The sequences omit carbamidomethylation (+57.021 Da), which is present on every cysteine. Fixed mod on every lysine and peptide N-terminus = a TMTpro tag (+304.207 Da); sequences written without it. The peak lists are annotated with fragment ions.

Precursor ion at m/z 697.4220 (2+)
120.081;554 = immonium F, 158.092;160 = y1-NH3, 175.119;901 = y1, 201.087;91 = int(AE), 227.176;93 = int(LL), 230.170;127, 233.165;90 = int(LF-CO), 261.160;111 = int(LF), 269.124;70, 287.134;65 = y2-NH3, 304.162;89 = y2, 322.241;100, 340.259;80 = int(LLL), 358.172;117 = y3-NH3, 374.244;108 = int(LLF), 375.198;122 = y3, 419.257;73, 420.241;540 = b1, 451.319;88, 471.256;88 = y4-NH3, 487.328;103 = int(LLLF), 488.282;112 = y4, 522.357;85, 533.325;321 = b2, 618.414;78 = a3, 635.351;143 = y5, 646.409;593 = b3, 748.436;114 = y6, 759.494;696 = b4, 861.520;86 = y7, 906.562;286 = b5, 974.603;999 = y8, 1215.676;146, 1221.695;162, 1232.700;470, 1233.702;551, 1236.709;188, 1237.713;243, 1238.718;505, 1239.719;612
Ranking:
1. DLLLFLAER, high
PTMs: only the fixed ones; Chemical formula: C59[13C]7H109N13[15N]2O17; Precursor mass error: -0.5 ppm; From protein: Coiled-coil domain-containing protein 22 (Ccdc22, P86182); Species: Rattus norvegicus; Observed mass: 1392.829 Da

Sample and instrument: The biological material was derived from Rattus norvegicus. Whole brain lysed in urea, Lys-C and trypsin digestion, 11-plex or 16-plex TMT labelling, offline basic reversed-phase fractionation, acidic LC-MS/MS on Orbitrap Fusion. Experimental condition: material: whole brain. The proteins were cleaved with trypsin. Spectra were recorded on Orbitrap Fusion using HCD fragmentation.